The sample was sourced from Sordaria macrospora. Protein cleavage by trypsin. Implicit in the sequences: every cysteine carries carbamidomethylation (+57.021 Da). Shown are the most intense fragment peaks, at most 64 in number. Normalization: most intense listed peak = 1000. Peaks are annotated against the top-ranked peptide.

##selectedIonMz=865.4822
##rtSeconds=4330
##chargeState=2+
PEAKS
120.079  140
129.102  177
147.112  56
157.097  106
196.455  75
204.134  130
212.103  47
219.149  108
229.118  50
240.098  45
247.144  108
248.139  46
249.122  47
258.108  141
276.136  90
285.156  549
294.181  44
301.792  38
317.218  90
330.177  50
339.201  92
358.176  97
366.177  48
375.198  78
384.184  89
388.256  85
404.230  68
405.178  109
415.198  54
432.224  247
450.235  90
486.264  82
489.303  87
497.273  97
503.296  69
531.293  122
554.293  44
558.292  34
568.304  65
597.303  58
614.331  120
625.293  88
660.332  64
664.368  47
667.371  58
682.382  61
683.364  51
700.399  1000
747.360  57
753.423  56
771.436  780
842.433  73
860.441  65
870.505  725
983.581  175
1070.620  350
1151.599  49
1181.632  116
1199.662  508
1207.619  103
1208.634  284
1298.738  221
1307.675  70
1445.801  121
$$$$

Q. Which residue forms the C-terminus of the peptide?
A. Lysine (K)

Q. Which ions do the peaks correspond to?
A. y1 +K = 147.112; y2 +G = 204.134; y3 +L = 317.218; y4 +A = 388.256; y5 +T = 489.303; y7 +PN = 700.399; y8 +A = 771.436; y9 +V = 870.505; y10 +L = 983.581; y11 +S = 1070.620; y12 +E = 1199.662; y13 +V = 1298.738; y14 +F = 1445.801; b2 +GV = 157.097; b3 +Q = 285.156; b4 +F = 432.224; b5 +V = 531.293; b6 +E = 660.332; b7 +S = 747.360; y7-H2O = 682.382; y8-H2O = 753.423; b4-NH3 = 415.198; b8-H2O = 842.433; a2 = 129.102; a4 = 404.230; a5 = 503.296; internal PN = 212.103; internal FV-CO = 219.149; internal VE = 229.118; internal FV = 247.144; internal QF-CO = 248.139; internal QF = 276.136; internal APNT = 384.184; internal PNTAL = 497.273; internal PNTALG = 554.293; imm. F = 120.079

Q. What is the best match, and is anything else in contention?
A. GVQFVESLVAPNTALGK (99%)

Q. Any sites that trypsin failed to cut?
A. Zero missed sites.

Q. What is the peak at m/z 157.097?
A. Identity of m/z 157.097: b2 - the first 2 residues (GV), charge 1+.

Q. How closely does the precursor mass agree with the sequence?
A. The deviation from the calculated m/z of 865.4778 is +5.1 ppm.